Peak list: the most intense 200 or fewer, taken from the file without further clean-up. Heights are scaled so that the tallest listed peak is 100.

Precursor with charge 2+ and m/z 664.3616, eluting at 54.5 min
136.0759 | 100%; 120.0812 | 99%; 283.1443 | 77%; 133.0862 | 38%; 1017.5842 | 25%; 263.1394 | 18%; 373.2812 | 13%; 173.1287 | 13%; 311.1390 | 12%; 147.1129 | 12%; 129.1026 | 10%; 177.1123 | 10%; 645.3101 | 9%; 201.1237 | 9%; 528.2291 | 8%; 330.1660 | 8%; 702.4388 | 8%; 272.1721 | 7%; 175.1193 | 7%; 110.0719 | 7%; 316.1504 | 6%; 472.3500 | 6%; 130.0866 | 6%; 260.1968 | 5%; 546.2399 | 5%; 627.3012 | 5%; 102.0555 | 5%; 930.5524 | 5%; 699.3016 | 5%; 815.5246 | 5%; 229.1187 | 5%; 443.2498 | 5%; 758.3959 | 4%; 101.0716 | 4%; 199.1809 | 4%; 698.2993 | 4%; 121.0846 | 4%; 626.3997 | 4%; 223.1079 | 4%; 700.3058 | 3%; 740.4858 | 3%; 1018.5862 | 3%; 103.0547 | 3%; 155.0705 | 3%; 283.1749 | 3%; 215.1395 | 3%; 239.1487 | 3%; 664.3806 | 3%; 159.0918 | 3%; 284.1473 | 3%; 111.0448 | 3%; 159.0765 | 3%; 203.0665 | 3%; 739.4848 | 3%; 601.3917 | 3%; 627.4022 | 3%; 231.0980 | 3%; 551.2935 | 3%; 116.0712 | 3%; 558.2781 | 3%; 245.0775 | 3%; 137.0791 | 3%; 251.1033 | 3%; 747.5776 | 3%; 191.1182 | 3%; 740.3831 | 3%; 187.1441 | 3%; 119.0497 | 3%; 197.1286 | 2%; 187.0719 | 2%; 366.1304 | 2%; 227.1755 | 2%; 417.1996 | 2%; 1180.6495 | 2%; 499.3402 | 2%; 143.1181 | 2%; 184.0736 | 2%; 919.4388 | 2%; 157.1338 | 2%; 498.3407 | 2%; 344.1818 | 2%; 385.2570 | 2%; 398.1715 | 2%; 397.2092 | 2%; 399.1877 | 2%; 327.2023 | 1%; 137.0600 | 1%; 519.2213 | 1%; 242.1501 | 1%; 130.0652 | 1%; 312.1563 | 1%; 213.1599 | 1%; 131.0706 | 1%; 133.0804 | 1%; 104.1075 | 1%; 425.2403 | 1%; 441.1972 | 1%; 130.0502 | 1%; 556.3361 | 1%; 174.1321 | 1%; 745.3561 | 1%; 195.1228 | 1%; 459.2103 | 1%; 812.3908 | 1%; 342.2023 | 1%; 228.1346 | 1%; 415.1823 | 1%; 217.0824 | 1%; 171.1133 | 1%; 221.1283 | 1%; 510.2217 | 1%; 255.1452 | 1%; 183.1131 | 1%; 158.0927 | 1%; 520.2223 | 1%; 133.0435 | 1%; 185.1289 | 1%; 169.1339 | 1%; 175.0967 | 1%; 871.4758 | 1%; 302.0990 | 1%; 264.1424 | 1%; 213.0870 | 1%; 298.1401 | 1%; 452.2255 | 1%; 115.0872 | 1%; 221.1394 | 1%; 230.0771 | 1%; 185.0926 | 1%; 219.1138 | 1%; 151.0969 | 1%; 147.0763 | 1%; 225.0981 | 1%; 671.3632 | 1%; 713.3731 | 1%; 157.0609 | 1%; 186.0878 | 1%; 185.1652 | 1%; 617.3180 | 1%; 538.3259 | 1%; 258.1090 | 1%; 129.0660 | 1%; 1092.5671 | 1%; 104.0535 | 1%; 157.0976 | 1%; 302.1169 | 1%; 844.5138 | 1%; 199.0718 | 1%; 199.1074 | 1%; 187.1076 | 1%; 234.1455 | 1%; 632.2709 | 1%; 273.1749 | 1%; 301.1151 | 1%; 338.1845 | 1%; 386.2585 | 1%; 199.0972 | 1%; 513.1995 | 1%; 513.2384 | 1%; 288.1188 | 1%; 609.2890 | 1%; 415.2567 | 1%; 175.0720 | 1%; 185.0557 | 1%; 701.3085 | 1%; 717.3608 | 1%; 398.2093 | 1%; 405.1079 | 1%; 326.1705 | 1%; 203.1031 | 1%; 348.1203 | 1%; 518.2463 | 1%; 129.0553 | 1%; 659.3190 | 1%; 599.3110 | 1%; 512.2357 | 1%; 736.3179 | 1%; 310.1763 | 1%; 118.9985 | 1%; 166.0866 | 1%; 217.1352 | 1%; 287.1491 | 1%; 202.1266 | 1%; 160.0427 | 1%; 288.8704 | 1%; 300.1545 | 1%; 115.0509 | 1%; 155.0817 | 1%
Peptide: FYSDLTEVLLK
Confidence in the match: 99%
Theoretical neutral mass: 1326.7071 Da; Mass error: +1.2 ppm; Share of listed intensity explained: 61%; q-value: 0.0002; Residues the ladder does not order: none
Peak annotations: 102.0555 = E immonium, 120.0812 = F immonium, 121.0846 = F immonium+i, 129.1026 = y1-H2O, 130.0866 = y1-NH3, 136.0759 = Y immonium, 137.0791 = Y immonium+i, 147.1129 = y1, 175.0720 = int SD-CO, 185.0557 = int SD-H2O, 185.1652 = int VL-CO, 187.1441 = int LT-CO, 197.1286 = int LT-H2O, 199.1809 = int LL-CO, 201.1237 = int DL-CO, 202.1266 = int DL-CO+i, 203.0665 = int SD, 203.1031 = int TE-CO, 213.0870 = int TE-H2O, 213.1599 = int VL, 215.1395 = int LT, 223.1079 = int YS-CO, 227.1755 = int LL, 229.1187 = int DL, 231.0980 = int TE, 251.1033 = int YS, 260.1968 = y2, 283.1443 = a2, 284.1473 = a2+i, 298.1401 = int SDL-H2O, 311.1390 = b2, 312.1563 = int DLT-H2O, 316.1504 = int SDL, 326.1705 = int LTE-H2O, 330.1660 = int DLT, 342.2023 = int EVL, 344.1818 = int LTE, 348.1203 = int YSD-H2O, 366.1304 = int YSD, 373.2812 = y3, 398.1715 = b3, 417.1996 = int SDLT, 443.2498 = int LTEV, 459.2103 = int DLTE, 472.3500 = y4, 513.1995 = b4, 601.3917 = y5, 702.4388 = y6, 815.5246 = y7, 930.5524 = y8, 1017.5842 = y9, 1018.5862 = y9+i, 1180.6495 = y10

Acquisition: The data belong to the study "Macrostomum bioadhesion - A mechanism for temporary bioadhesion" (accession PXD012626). The sample comes from Macrostomum lignano. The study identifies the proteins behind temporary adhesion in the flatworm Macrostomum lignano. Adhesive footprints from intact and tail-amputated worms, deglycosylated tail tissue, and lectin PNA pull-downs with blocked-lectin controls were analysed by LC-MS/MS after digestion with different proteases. Footprint, tail tissue or PNA pull-down proteins reduced (DTT), alkylated (iodoacetamide), digested with trypsin, chymotrypsin, V8, LysC or LysN, ZipTip C18 cleanup; nano-HPLC C18 column coupled to Q Exactive. The sample: strain: DV1; material: tail tissue; extract: deglycosylated. Proteins were digested with trypsin. The instrument in this experiment was Q Exactive; ions were fragmented by HCD.